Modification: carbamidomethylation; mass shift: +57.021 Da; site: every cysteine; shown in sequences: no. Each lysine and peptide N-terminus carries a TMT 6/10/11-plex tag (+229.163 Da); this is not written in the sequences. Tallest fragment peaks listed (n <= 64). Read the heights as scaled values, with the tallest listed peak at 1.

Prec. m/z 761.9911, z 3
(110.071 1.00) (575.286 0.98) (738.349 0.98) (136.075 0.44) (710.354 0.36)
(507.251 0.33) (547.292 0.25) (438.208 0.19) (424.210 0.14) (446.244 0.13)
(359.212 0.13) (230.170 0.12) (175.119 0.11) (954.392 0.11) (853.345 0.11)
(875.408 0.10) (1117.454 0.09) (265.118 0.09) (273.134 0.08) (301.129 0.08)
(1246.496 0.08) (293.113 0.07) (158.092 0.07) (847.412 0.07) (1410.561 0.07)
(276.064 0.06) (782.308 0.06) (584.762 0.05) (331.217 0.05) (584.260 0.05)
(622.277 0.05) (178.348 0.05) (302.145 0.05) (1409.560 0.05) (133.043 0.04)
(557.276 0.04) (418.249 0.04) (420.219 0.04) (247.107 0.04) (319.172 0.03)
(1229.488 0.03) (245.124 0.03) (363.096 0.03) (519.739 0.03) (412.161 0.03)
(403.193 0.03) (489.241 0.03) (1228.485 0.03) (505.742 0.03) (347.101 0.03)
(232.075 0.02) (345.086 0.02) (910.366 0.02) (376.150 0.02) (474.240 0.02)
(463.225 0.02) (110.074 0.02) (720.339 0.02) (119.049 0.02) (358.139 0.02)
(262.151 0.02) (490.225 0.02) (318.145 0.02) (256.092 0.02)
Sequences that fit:
  ESEYHYEYTACDSTGSR (confidence 99%)
PTMs: only the fixed ones
Precursor mass error: -3.2 ppm
Explained intensity: 94%
Backbone bonds with an ion: 16 of 16
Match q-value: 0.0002
Organism: Homo sapiens
Residues the ladder does not order: none
Peak identities:
(110.071 1.00)(imm H) (575.286 0.98)(b3) (738.349 0.98)(b4) (136.075 0.44)(imm Y) (710.354 0.36)(a4)
(507.251 0.33)(y5) (547.292 0.25)(a3) (438.208 0.19)(b5²⁺) (424.210 0.14)(unknown) (446.244 0.13)(b2)
(359.212 0.13)(b1) (230.170 0.12)(intact tag) (175.119 0.11)(y1) (954.392 0.11)(y9) (853.345 0.11)(y8)
(875.408 0.10)(b5) (1117.454 0.09)(y10) (265.118 0.09)(int(YT)) (273.134 0.08)(int(YH-CO)) (301.129 0.08)(int(YH))
(1246.496 0.08)(y11) (293.113 0.07)(int(EY)) (158.092 0.07)(y1-NH3) (847.412 0.07)(a5) (1410.561 0.07)(y12 13C)
(276.064 0.06)(int(CD)) (782.308 0.06)(y7) (584.762 0.05)(b7²⁺ 13C) (331.217 0.05)(a1) (584.260 0.05)(b7²⁺)
(622.277 0.05)(y6) (178.348 0.05)(unknown) (302.145 0.05)(y3-NH3) (1409.560 0.05)(y12) (133.043 0.04)(imm C(cam))
(557.276 0.04)(b3-H2O) (418.249 0.04)(a2) (420.219 0.04)(y4) (247.107 0.04)(int(YT-H2O)) (319.172 0.03)(y3)
(1229.488 0.03)(y11-H2O 13C) (245.124 0.03)(y2-NH3) (363.096 0.03)(int(CDS)) (519.739 0.03)(b6²⁺) (412.161 0.03)(unknown)
(403.193 0.03)(y4-NH3) (489.241 0.03)(y5-H2O) (1228.485 0.03)(y11-H2O) (505.742 0.03)(unknown) (347.101 0.03)(int(ACD))
(232.075 0.02)(int(AC)) (345.086 0.02)(int(CDS-H2O)) (910.366 0.02)(unknown) (376.150 0.02)(unknown) (474.240 0.02)(unknown)
(463.225 0.02)(unknown) (110.074 0.02)(unknown) (720.339 0.02)(b4-H2O) (119.049 0.02)(unknown) (358.139 0.02)(unknown)
(262.151 0.02)(y2) (490.225 0.02)(y5-NH3) (318.145 0.02)(unknown) (256.092 0.02)(unknown)

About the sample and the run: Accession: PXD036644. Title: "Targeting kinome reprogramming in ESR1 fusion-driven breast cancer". Species listed for the study: Homo sapiens and Mus musculus. Experimental condition: material: patient-derived xenograft tumor; clinical group: ER-positive breast cancer; fraction: 04. The digesting enzyme was trypsin. Instrument used: LTQ Orbitrap. Fragmentation used: HCD.